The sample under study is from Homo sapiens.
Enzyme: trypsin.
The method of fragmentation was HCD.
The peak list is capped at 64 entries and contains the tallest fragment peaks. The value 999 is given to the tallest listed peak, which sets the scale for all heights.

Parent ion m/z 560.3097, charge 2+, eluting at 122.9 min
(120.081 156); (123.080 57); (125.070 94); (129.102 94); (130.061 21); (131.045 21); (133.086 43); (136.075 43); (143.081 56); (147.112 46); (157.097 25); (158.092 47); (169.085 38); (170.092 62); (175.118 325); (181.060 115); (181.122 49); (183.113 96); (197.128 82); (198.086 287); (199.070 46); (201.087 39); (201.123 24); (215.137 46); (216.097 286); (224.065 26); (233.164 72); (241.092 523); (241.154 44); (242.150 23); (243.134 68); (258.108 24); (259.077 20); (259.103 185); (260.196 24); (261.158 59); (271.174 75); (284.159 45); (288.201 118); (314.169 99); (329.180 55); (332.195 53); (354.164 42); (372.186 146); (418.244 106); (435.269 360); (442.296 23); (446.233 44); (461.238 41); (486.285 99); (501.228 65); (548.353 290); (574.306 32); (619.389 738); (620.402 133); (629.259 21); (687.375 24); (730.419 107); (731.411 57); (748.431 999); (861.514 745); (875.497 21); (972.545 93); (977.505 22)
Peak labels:
y(1) 175.118
y(2) 288.201
y(3) 435.269
y(4) 548.353
y(5) 619.389
y(6) 748.431
y(7) 861.514
b(1) 131.045
b(2) 259.103
b(3) 372.186
b(4) 501.228
y(1)-NH3 158.092
y(2)-NH3 271.174
y(3)-NH3 418.244
y(6)-H2O 730.419
y(6)-NH3 731.411
y(8)-NH3 972.545
y(8)-H2O^2 486.285
b(2)-H2O 241.092
EA internal 201.087
LE-CO internal 215.137
IF-CO internal 233.164
QL internal 242.150
LE internal 243.134
IF internal 261.158
LEA internal 314.169
AIF internal 332.195
EAIF internal 461.238
immonium F 120.081
Top hit: (+43.01)-SQLEAIFLR (confidence 0.99)
PTMs: carbamylation on the N-terminus; Chemical formula: C50H82N14O15; Calculated mass: 1118.6084 Da; Mass error: -3.2 ppm; Explained intensity: 73%; Taxon: Homo sapiens; Order taken from the database: none